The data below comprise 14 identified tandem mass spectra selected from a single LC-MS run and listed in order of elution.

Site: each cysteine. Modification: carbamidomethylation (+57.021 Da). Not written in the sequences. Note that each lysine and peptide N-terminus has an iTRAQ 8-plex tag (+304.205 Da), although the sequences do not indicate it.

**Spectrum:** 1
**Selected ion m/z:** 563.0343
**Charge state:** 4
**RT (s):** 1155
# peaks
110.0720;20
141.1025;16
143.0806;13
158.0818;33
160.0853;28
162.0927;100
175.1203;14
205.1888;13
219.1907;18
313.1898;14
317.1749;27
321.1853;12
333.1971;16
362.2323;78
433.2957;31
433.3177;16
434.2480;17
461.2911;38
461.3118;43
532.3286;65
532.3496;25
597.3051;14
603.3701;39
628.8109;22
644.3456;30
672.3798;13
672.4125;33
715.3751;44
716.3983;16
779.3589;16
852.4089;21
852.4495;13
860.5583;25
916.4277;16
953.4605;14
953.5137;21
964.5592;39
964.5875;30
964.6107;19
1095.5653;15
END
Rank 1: GVAASTSDPAATHAM(ox)LDSAR [90%]
Mods: oxidation on M15
Monoisotopic mass: 2248.1061 Da
Mass error: +0.9 ppm
Measured neutral mass: 2248.108 Da
Stretches of unproven order: V2-A3, S5-D8, P9-T12, A14-A19
Fragment ions:
| m/z | ion |
|---|---|
| 110.0720 | imm(H) |
| 175.1203 | y1+ |
| 362.2323 | b1+ |
| 532.3496 | b3+ |
| 603.3701 | b4+ |
| 628.8109 | y12++ |
| 715.3751 | y7-CH4SO+ |
| 779.3589 | y7+ |
| 916.4277 | y8+ |

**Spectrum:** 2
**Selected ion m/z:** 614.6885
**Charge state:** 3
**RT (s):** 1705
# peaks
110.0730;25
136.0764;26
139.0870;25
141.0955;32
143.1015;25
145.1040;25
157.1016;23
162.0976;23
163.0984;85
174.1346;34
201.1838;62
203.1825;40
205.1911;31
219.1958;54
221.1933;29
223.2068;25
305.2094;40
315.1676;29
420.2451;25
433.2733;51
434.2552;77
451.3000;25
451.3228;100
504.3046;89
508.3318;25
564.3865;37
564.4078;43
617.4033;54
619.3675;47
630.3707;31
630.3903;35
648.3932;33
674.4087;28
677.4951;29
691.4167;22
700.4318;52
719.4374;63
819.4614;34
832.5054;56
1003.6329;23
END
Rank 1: QALTNM(ox)GEILK [99%]
Mods: oxidation on M6
Monoisotopic mass: 1841.0542 Da
Mass error: -5.7 ppm
Measured neutral mass: 1841.044 Da
Stretches of unproven order: T4-N5, M6-E8
Fragment ions:
| m/z | ion |
|---|---|
| 433.2733 | b1+ |
| 451.3228 | y1+ |
| 504.3046 | b2+ |
| 564.4078 | y2+ |
| 617.4033 | b3+ |
| 677.4951 | y3+ |
| 700.4318 | b4-H2O+ |
| 832.5054 | b5+ |

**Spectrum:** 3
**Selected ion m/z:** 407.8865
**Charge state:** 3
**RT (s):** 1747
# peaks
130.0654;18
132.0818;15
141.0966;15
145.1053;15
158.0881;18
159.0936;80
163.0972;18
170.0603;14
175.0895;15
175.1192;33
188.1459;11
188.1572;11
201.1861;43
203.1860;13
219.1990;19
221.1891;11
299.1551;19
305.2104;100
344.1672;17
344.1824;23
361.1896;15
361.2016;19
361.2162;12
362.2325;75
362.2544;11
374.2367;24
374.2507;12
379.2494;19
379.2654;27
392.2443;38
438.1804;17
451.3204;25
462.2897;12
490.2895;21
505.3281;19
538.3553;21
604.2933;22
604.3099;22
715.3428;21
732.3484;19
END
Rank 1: GQQGWWR [98%]
Mods: only the fixed ones
Monoisotopic mass: 1220.6357 Da
Mass error: +1.6 ppm
Measured neutral mass: 1220.638 Da
Stretches of unproven order: G4-W5
Fragment ions:
| m/z | ion |
|---|---|
| 159.0936 | imm(W) |
| 175.1192 | y1+ |
| 305.2104 | whole tag |
| 344.1672 | y2-NH3+ |
| 361.2016 | y2+ |
| 362.2325 | b1+ |
| 462.2897 | a2+ |
| 490.2895 | b2+ |
| 604.2933 | y4+ |
| 715.3428 | y5-NH3+ |
| 732.3484 | y5+ |

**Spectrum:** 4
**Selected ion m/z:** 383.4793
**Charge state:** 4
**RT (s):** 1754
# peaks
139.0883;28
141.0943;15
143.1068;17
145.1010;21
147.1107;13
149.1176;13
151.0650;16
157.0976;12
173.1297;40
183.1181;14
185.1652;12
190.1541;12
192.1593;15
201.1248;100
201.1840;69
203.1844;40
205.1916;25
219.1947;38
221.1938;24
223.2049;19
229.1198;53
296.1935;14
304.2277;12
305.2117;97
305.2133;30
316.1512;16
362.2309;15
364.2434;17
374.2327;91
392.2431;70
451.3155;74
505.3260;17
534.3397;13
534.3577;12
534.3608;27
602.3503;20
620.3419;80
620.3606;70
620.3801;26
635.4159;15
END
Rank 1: SLDLVTM(ox)K [98%]
Mods: oxidation on M7
Monoisotopic mass: 1529.8948 Da
Mass error: -4.4 ppm
Measured neutral mass: 1529.888 Da
Stretches of unproven order: L4-M7
Fragment ions:
| m/z | ion |
|---|---|
| 305.2133 | whole tag |
| 364.2434 | a1+ |
| 392.2431 | b1+ |
| 451.3155 | y1+ |
| 505.3260 | b2+ |
| 534.3577 | y2-CH4SO+ |
| 602.3503 | b3-H2O+ |
| 620.3606 | b3+ |

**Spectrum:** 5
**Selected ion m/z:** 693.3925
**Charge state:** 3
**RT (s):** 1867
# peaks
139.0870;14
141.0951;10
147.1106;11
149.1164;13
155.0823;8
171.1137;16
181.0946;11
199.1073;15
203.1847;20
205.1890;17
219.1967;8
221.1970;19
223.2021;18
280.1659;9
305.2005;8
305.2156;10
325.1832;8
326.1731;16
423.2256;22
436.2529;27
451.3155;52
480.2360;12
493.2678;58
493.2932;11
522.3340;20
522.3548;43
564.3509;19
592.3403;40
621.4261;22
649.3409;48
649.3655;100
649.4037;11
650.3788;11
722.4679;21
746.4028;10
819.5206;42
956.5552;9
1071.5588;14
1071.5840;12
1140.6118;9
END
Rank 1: MGVGPPLDSTPTVAK [99%]
Mods: only the fixed ones
Monoisotopic mass: 2077.1703 Da
Mass error: -7.0 ppm
Measured neutral mass: 2077.156 Da
Stretches of unproven order: P6-L7, S9-T10
Fragment ions:
| m/z | ion |
|---|---|
| 155.0823 | GP internal |
| 171.1137 | VA internal |
| 181.0946 | TP-H2O internal |
| 199.1073 | TP internal |
| 326.1731 | PLD internal |
| 423.2256 | PPLD internal |
| 436.2529 | b1+ |
| 451.3155 | y1+ |
| 493.2678 | b2+ |
| 522.3548 | y2+ |
| 564.3509 | a3+ |
| 592.3403 | b3+ |
| 621.4261 | y3+ |
| 649.3655 | b4+ |
| 722.4679 | y4+ |
| 746.4028 | b5+ |
| 819.5206 | y5+ |
| 956.5552 | b7+ |
| 1071.5840 | b8+ |
| 1140.6118 | b9-H2O+ |

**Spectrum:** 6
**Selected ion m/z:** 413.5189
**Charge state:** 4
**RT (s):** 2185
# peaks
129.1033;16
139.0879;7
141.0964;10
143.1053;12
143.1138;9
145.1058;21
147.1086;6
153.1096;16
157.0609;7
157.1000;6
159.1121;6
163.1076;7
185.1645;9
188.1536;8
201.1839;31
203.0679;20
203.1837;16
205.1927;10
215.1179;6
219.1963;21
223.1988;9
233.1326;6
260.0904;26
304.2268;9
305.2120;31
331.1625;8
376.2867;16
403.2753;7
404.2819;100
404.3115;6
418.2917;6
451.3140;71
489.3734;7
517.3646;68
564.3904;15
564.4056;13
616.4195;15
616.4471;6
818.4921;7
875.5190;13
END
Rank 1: VLVSDGVILK [99%]
Mods: only the fixed ones
Monoisotopic mass: 1650.0541 Da
Mass error: -4.6 ppm
Measured neutral mass: 1650.046 Da
Stretches of unproven order: V3-D5, V7-I8
Fragment ions:
| m/z | ion |
|---|---|
| 203.0679 | SD internal |
| 260.0904 | SDG internal |
| 305.2120 | whole tag |
| 376.2867 | a1+ |
| 404.2819 | b1+ |
| 451.3140 | y1+ |
| 489.3734 | a2+ |
| 517.3646 | b2+ |
| 564.4056 | y2+ |
| 818.4921 | b5+ |
| 875.5190 | b6+ |

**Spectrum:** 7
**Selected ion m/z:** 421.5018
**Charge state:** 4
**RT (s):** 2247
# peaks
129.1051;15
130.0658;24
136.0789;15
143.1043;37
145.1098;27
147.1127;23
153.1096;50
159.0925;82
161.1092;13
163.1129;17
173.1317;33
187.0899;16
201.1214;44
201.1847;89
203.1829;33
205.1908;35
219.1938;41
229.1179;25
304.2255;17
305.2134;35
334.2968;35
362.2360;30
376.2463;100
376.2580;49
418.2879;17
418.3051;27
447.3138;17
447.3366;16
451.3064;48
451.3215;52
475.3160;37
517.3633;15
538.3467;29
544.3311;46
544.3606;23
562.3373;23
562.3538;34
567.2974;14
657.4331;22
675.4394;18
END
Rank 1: AVSLIDLESK [90%]
Mods: only the fixed ones
Monoisotopic mass: 1682.0076 Da
Mass error: -17.5 ppm
Measured neutral mass: 1681.978 Da
Stretches of unproven order: I5-E8
Fragment ions:
| m/z | ion |
|---|---|
| 305.2134 | whole tag |
| 376.2463 | b1+ |
| 451.3215 | y1+ |
| 475.3160 | b2+ |
| 538.3467 | y2+ |
| 544.3311 | b3-H2O+ |
| 562.3538 | b3+ |
| 657.4331 | b4-H2O+ |
| 675.4394 | b4+ |

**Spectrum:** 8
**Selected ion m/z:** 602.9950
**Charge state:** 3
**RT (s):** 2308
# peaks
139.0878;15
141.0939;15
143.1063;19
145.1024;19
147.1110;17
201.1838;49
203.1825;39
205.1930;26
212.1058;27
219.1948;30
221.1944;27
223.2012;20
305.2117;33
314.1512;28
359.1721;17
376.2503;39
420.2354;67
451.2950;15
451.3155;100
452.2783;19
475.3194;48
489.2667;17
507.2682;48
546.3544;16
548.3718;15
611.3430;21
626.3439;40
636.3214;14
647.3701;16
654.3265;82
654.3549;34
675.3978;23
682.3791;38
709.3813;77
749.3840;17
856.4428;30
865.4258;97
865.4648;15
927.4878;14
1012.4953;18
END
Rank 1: DSFPNFLACK [90%]
Mods: only the fixed ones
Monoisotopic mass: 1805.9596 Da
Mass error: +2.0 ppm
Measured neutral mass: 1805.963 Da
Stretches of unproven order: F3-N5
Fragment ions:
| m/z | ion |
|---|---|
| 305.2117 | whole tag |
| 420.2354 | b1+ |
| 451.3155 | y1+ |
| 507.2682 | b2+ |
| 611.3430 | y2+ |
| 626.3439 | a3+ |
| 636.3214 | b3-H2O+ |
| 682.3791 | y3+ |
| 865.4258 | b5+ |
| 1012.4953 | b6+ |

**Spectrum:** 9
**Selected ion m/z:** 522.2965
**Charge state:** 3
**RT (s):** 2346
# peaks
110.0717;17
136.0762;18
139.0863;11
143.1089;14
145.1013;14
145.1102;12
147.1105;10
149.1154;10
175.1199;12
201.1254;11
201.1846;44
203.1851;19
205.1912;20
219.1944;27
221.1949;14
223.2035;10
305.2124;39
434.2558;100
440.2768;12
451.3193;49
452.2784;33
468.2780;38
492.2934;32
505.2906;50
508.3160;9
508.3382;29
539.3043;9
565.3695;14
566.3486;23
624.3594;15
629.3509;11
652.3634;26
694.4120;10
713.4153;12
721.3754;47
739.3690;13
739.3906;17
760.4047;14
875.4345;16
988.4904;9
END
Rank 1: EAFSLFDK [99%]
Mods: only the fixed ones
Monoisotopic mass: 1563.8758 Da
Mass error: -5.2 ppm
Measured neutral mass: 1563.868 Da
Stretches of unproven order: none
Fragment ions:
| m/z | ion |
|---|---|
| 305.2124 | whole tag |
| 434.2558 | b1+ |
| 451.3193 | y1+ |
| 505.2906 | b2+ |
| 566.3486 | y2+ |
| 652.3634 | b3+ |
| 713.4153 | y3+ |
| 739.3906 | b4+ |

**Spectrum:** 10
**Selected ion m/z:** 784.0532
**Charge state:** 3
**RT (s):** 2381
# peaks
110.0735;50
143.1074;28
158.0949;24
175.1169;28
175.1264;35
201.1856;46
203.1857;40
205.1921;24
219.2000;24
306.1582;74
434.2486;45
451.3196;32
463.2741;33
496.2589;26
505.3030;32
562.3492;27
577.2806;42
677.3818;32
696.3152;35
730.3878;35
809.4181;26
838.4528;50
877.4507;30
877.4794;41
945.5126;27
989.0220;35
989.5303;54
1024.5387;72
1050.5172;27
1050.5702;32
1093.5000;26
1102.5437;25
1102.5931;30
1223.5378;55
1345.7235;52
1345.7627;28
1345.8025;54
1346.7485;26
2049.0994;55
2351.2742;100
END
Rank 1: EAPQFLHMGEITDGVDMR [90%]
Mods: only the fixed ones
Monoisotopic mass: 2349.1400 Da
Mass error: -1.0 ppm
Measured neutral mass: 2349.138 Da
Stretches of unproven order: A2-F5, L6-H7, M8-D13, G14-D16
Fragment ions:
| m/z | ion |
|---|---|
| 110.0735 | imm(H) |
| 158.0949 | y1-NH3+ |
| 175.1169 | y1+ |
| 306.1582 | y2+ |
| 434.2486 | b1+ |
| 577.2806 | y5+ |
| 877.4794 | b5+ |
| 1223.5378 | y11+ |

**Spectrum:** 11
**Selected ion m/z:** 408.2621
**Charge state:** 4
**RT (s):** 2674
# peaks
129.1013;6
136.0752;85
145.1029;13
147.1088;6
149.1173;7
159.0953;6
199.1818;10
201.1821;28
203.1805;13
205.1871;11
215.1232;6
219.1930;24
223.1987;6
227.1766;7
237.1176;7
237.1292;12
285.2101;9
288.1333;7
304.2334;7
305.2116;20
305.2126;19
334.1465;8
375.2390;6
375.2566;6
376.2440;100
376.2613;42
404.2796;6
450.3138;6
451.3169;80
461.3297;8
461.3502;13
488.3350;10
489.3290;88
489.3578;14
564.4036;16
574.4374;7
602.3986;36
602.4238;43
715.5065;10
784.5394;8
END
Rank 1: ALLLSTYIK [99%]
Mods: only the fixed ones
Monoisotopic mass: 1629.0327 Da
Mass error: -8.2 ppm
Measured neutral mass: 1629.019 Da
Stretches of unproven order: S5-Y7
Fragment ions:
| m/z | ion |
|---|---|
| 136.0752 | imm(Y) |
| 199.1818 | LL-CO internal |
| 227.1766 | LL internal |
| 305.2126 | whole tag |
| 376.2440 | b1+ |
| 451.3169 | y1+ |
| 461.3297 | a2+ |
| 489.3290 | b2+ |
| 564.4036 | y2+ |
| 602.4238 | b3+ |
| 715.5065 | b4+ |

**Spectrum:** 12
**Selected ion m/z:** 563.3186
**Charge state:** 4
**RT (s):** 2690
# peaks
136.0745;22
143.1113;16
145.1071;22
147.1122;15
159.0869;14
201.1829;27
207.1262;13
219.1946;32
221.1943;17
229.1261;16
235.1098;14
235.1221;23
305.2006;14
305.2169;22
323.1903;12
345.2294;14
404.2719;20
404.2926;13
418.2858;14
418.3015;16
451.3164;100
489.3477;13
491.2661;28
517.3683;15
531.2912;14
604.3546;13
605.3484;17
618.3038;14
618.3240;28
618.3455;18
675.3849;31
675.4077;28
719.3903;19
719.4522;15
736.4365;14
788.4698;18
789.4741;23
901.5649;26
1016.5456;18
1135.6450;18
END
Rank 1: LAADLLPHVPSLTSGEVAR [90%]
Mods: only the fixed ones
Monoisotopic mass: 2249.2686 Da
Mass error: -10.4 ppm
Measured neutral mass: 2249.245 Da
Stretches of unproven order: A2-D4, P7-V9, P10-T13, G15-E16, V17-R19
Fragment ions:
| m/z | ion |
|---|---|
| 229.1261 | y2-NH3+ |
| 305.2169 | whole tag |
| 345.2294 | y3+ |
| 418.3015 | b1+ |
| 531.2912 | y5+ |
| 618.3240 | y6+ |
| 675.4077 | b4+ |
| 788.4698 | b5+ |
| 901.5649 | b6+ |
| 1016.5456 | y10+ |

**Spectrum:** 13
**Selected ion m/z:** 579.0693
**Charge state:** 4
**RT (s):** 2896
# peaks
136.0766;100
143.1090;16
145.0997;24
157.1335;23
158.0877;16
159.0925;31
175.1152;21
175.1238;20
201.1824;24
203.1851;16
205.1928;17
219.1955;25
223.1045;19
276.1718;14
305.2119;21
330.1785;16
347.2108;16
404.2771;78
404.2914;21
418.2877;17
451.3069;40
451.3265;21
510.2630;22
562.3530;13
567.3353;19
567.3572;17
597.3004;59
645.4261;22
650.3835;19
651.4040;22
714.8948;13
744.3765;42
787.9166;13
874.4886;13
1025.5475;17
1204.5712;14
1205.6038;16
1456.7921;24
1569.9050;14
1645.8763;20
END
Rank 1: VYTALTRPYSLFSYATR [99%]
Mods: only the fixed ones
Monoisotopic mass: 2312.2472 Da
Mass error: +0.4 ppm
Measured neutral mass: 2312.248 Da
Stretches of unproven order: L5-S10, Y14-A15, T16-R17
Fragment ions:
| m/z | ion |
|---|---|
| 136.0766 | imm(Y) |
| 276.1718 | y2+ |
| 305.2119 | whole tag |
| 330.1785 | y3-NH3+ |
| 404.2771 | b1+ |
| 510.2630 | y4+ |
| 567.3353 | b2+ |
| 597.3004 | y5+ |
| 650.3835 | b3-H2O+ |
| 744.3765 | y6+ |
| 787.9166 | y13++ |
| 1456.7921 | b10+ |
| 1569.9050 | b11+ |
| 1645.8763 | y14+ |

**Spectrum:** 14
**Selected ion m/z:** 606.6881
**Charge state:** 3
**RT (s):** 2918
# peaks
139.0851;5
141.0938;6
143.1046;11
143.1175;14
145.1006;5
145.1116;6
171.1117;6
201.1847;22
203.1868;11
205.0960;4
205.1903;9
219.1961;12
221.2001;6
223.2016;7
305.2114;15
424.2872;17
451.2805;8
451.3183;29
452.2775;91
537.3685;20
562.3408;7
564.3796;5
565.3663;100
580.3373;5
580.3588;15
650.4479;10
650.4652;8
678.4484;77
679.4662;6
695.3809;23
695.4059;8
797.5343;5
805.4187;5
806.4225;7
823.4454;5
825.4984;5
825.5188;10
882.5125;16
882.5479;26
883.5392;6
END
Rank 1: FLLFGLQDEK [99%]
Mods: only the fixed ones
Monoisotopic mass: 1817.0548 Da
Mass error: -6.8 ppm
Measured neutral mass: 1817.042 Da
Stretches of unproven order: none
Fragment ions:
| m/z | ion |
|---|---|
| 143.1175 | GL-CO internal |
| 171.1117 | GL internal |
| 205.0960 | FG internal |
| 305.2114 | whole tag |
| 424.2872 | a1+ |
| 451.3183 | y1+ |
| 452.2775 | b1+ |
| 537.3685 | a2+ |
| 562.3408 | y2-H2O+ |
| 565.3663 | b2+ |
| 580.3588 | y2+ |
| 650.4479 | a3+ |
| 678.4484 | b3+ |
| 695.3809 | y3+ |
| 806.4225 | y4-NH3+ |
| 823.4454 | y4+ |
| 825.5188 | b4+ |
| 882.5479 | b5+ |

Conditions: Origin (species): Felis catus. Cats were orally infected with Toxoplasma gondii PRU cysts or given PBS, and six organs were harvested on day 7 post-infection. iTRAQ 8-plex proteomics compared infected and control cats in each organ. The sample: time: 7 days post-infection. The proteins underwent trypsin digestion. Data acquired on TripleTOF 5600.